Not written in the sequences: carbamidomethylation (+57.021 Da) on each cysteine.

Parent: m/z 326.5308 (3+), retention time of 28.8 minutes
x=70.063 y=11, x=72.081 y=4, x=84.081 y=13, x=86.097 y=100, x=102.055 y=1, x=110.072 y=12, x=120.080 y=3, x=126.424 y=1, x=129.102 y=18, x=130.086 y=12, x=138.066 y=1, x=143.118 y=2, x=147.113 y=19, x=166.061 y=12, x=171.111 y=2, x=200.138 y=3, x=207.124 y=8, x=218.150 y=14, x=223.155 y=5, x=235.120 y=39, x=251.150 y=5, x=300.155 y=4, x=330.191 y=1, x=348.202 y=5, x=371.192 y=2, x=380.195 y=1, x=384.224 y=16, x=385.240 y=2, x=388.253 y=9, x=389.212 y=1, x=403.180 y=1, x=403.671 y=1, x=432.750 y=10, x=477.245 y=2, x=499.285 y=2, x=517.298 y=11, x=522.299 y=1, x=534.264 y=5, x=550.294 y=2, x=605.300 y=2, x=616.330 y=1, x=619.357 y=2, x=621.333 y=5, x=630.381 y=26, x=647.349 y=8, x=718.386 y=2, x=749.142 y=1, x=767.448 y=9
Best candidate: LPHIEGLAK (99%)
PTMs: none
Precursor error: +0.0 ppm
Matched intensity: 88%
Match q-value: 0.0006
From protein: Importin N-terminal domain-containing protein (SMACR_02551, A0A8S8ZGY0)
Protein's organism: Sordaria macrospora
Annotated peaks:
86.097: imm(L/I)
235.120: internal PH
630.381: y6
147.113: y1
129.102: y1-H2O
384.224: y7^2
218.150: y2
84.081: imm(K-NH3)
110.072: imm(H)
130.086: y1-NH3
70.063: imm(P)
517.298: y5
432.750: y8^2
388.253: y4
207.124: internal PH-CO
647.349: b6
534.264: internal PHIEG
348.202: b3
251.150: internal HI
223.155: internal HI-CO
300.155: internal IEG
200.138: y2-H2O
619.357: a6
477.245: internal PHIE
171.111: internal GL
371.192: internal EGLA
143.118: internal GL-CO
499.285: y5-H2O
102.055: imm(E)
330.191: b3-H2O
380.195: internal HIE

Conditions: Sample organism: Sordaria macrospora. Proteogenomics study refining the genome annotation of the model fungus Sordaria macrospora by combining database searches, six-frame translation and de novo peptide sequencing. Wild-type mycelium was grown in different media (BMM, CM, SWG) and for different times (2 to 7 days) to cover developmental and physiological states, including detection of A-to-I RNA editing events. Conditions of this sample: strain: R19027 (wild type); genotype: wild type; genome: PRJNA391581; material: mycelium; time: 7 days; medium: BMM liquid medium; method: trypsin digestion, pH 8. The peptides come from proteins digested with trypsin.